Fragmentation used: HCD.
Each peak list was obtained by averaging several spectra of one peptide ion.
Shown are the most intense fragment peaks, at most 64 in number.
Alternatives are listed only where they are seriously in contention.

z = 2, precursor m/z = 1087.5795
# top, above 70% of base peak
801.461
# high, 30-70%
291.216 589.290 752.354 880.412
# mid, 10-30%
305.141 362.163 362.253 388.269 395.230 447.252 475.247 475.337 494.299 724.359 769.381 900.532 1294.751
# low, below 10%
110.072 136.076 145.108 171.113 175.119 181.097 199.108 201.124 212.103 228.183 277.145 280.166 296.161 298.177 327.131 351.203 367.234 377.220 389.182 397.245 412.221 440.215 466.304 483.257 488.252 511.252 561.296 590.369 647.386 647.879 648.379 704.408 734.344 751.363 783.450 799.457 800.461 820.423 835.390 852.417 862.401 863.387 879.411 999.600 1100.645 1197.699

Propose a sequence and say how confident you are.
#1 (+144.10)-C(+57.02)GINYQPPTVVPGGDLAK(+144.10)	0.99

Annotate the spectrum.
- y1, 291.216
- y2, 362.253
- y3, 475.337
- y4, 590.369
- y5, 647.386
- y6, 704.408
- y7, 801.461
- y8, 900.532
- y9, 999.600
- y10, 1100.645
- y11, 1197.699
- y12, 1294.751
- y12²⁺, 647.879
- b1, 305.141
- b2, 362.163
- b3, 475.247
- b4, 589.290
- b5, 752.354
- b6, 880.412
- y7-H2O, 783.450
- b5-H2O, 734.344
- b6-H2O, 862.401
- b6-NH3, 863.387
- a1, 277.145
- a3, 447.252
- a4, 561.296
- a5, 724.359
- a6, 852.417
- internal-GI, 171.113
- internal-PT-H2O, 181.097
- internal-PT, 199.108
- internal-TV, 201.124
- internal-PGG, 212.103
- internal-PTV-H2O, 280.166
- internal-PPT, 296.161
- internal-PTV, 298.177
- internal-PGGD, 327.131
- internal-YQP, 389.182
- internal-PPTV, 395.230
- internal-PTVV, 397.245
- internal-PGGDL, 440.215
- internal-PPTVV, 494.299
- internal-PGGDLA, 511.252
- immonium Y, 136.076
- whole tag, 145.108
- y5 M+1, 648.379

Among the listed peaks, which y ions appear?
y1, y2, y3, y4, y5, y6, y7, y8, y9, y10, y11 and y12.

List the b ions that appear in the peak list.
b1, b2, b3, b4, b5 and b6.

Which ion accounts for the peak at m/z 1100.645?
Peak at m/z 1100.645, assigned y10: the last 10 residues (TVVPGGDLAK), charge 1+.